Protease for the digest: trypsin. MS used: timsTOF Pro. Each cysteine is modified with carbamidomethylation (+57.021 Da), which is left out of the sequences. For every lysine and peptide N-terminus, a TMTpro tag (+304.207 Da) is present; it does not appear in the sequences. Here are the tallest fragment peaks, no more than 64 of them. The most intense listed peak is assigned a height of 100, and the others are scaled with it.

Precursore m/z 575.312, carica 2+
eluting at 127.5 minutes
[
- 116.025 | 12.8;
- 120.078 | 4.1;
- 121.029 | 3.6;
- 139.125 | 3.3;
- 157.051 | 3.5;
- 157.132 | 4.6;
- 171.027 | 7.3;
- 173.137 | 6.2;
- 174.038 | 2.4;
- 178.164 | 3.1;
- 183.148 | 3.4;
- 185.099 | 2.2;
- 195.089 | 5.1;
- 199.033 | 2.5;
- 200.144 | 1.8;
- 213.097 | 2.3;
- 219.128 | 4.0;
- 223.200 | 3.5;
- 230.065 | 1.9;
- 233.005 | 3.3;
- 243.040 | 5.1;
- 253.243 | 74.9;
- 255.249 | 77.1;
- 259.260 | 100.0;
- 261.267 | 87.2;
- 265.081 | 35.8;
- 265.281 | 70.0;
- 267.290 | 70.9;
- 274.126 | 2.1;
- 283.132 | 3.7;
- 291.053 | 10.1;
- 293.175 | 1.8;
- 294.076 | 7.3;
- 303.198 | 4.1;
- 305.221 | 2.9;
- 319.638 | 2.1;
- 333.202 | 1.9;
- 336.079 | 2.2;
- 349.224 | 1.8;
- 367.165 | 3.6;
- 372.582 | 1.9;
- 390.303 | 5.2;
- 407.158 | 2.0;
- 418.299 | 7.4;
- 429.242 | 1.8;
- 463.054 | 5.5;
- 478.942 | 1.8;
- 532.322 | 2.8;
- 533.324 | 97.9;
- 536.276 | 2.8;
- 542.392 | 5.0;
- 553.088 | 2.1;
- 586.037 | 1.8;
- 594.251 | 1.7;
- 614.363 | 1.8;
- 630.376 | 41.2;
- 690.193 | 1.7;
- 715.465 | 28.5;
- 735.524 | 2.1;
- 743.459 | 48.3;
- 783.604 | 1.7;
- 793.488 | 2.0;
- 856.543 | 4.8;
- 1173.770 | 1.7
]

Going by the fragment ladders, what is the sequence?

Given a precursor m/z of 575.312 and a charge of 2+, the neutral mass equals 1148.609 Da.

The b ladder begins at 1.007 (a proton) and is read from the N-terminus:
b1 418.299: +417.292 = L/I with the terminal +304.21
b2 533.324: +115.025 = D
b3 630.376: +97.052 = P
b4 743.459: +113.083 = L/I
b5 856.543: +113.084 = L/I
From the last b ion up to MH+ less water: 275.06 = a gap, perhaps C(+57.02) + D

Sequence with mass gaps: LDPLL<gap 275.06>. Mass does not tell L from I, so L stands for either.

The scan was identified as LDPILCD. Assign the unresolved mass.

275.06: C[Carbamidomethyl]D, 275.058 by calculation
Peptide mass: 1148.607 Da (calculated).

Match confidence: 0.95
What each peak is:
294.076  y2
390.303  a1
407.158  y3
418.299  b1
533.324  b2
630.376  b3
715.465  a4
743.459  b4
856.543  b5